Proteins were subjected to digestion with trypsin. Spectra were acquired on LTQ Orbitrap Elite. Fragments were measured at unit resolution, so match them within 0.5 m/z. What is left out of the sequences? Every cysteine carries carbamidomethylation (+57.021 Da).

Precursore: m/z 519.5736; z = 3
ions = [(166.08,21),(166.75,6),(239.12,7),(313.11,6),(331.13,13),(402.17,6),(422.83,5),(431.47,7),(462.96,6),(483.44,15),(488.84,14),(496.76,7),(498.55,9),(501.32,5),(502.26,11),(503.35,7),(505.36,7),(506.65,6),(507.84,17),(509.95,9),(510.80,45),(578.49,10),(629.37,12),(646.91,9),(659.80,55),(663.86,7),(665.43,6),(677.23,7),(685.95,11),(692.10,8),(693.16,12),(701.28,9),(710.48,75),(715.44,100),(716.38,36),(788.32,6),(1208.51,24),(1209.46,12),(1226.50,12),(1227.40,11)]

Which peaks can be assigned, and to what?
331.13 [y2]; 166.08 [y2^2]; 496.76 [y7^2]; 578.49 [y8^2]; 659.80 [y9^2]; 710.48 [y10^2]; 239.12 [b2]; 402.17 [b3]; 1226.50 [b9]; 692.10 [b10^2]; 313.11 [y2-H2O]; 701.28 [y10-H2O^2]; 1208.51 [b9-H2O]; 1209.46 [b9-H2O 13C]; 1227.40 [b9 13C]

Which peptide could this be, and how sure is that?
{"HTYYVCTWDRR": "high"}

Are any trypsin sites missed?
The count is 1, after R10.